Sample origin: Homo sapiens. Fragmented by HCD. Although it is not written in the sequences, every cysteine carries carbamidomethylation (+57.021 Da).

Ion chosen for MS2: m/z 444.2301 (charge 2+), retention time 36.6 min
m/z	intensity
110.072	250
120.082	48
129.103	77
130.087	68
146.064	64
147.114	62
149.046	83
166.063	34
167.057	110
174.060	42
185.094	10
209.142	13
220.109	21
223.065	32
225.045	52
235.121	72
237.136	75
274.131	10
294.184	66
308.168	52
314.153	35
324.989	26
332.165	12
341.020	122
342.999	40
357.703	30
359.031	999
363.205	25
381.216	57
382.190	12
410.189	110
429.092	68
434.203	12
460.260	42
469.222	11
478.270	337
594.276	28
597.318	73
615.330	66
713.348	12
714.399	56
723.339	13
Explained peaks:
- y1 +K, 147.114
- y2 +F, 294.184
- y3 +S, 381.216
- y4 +P, 478.270
- y5 +H, 615.330
- y5^2, 308.168
- y6 +V, 714.399
- y6^2, 357.703
- b1 +[+42.0106]-M, 174.060
- b3 +VH, 410.189
- b5 +PS, 594.276
- y1-18, 129.103
- y1-17, 130.087
- y3-18, 363.205
- y4-18, 460.260
- y5-18, 597.318
- b6-18, 723.339
- a1, 146.064
- a3, 382.190
- internal PS, 185.094
- internal VH-28, 209.142
- internal HP, 235.121
- internal VH, 237.136
- internal PSF-18, 314.153
- internal PSF, 332.165
- internal HPSF, 469.222
- imm. H, 110.072
- imm. F, 120.082
Top hit: [+42.0106]-MVHPSFK (prob. 99%)
Monoisotopic mass: 886.4371 Da; Matched intensity: 53%; Source protein: LisH domain-containing protein ARMC9 (ARMC9, Q7Z3E5); Position in protein: 158-164; Protein's organism: Homo sapiens; Neutral mass: 886.446 Da; Order not shown by the fragments: none